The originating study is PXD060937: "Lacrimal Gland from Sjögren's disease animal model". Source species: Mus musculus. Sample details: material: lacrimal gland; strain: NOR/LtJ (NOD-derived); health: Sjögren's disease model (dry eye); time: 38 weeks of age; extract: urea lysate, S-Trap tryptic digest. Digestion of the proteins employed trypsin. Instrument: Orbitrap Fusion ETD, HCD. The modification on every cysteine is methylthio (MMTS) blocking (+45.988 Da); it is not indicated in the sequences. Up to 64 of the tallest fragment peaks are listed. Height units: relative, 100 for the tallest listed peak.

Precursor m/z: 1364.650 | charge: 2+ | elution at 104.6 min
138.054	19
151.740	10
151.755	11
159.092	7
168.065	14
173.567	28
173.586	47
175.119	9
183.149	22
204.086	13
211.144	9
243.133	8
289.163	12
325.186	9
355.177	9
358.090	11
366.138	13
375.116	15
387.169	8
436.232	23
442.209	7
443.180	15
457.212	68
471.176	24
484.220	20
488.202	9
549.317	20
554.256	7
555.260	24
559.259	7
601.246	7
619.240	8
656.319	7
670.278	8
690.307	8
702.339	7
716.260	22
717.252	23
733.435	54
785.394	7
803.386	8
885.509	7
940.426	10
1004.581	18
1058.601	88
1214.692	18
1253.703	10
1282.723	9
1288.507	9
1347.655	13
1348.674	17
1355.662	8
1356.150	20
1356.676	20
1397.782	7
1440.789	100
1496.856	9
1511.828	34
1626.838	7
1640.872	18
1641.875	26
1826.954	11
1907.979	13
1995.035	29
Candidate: QCPIMDPAWEAPEGVPIDAIIFGGR - near certain, 99%
Modified residues: only the fixed ones | Monoisotopic mass: 2727.2859 Da | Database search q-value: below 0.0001 | Order taken from the database: Q1-P3, P7-A8, P12-E13, G14-V15, P16-D18, A19-I20
Assigned peaks:
138.054	19 [?]
151.740	10 [?]
151.755	11 [?]
159.092	7 [Imm-W]
168.065	14 [?]
173.567	28 [?]
173.586	47 [?]
175.119	9 [y1]
183.149	22 [internal-PI-28]
204.086	13 [?]
211.144	9 [internal-PI]
243.133	8 [?]
289.163	12 [y3]
325.186	9 [?]
355.177	9 [internal-PAW]
358.090	11 [b3-17]
366.138	13 [?]
375.116	15 [b3]
387.169	8 [internal-AWE]
436.232	23 [y4]
442.209	7 [?]
443.180	15 [?]
457.212	68 [internal-PIMD]
471.176	24 [b4-17]
484.220	20 [internal-PAWE]
488.202	9 [b4]
549.317	20 [y5]
554.256	7 [?]
555.260	24 [internal-PAWEA]
559.259	7 [?]
601.246	7 [?]
619.240	8 [b5]
656.319	7 [?]
670.278	8 [?]
690.307	8 [?]
702.339	7 [?]
716.260	22 [b6-18]
717.252	23 [b6-17]
733.435	54 [y7]
785.394	7 [?]
803.386	8 [?]
885.509	7 [?]
940.426	10 [?]
1004.581	18 [?]
1058.601	88 [y10]
1214.692	18 [y12]
1253.703	10 [?]
1282.723	9 [?]
1288.507	9 [b11]
1347.655	13 [?]
1348.674	17 [?]
1355.662	8 [p-18(2+)]
1356.150	20 [p-17(2+)]
1356.676	20 [?]
1397.782	7 [?]
1440.789	100 [y14]
1496.856	9 [?]
1511.828	34 [y15]
1626.838	7 [?]
1640.872	18 [y16]
1641.875	26 [y16+i]
1826.954	11 [y17]
1907.979	13 [?]
1995.035	29 [y19]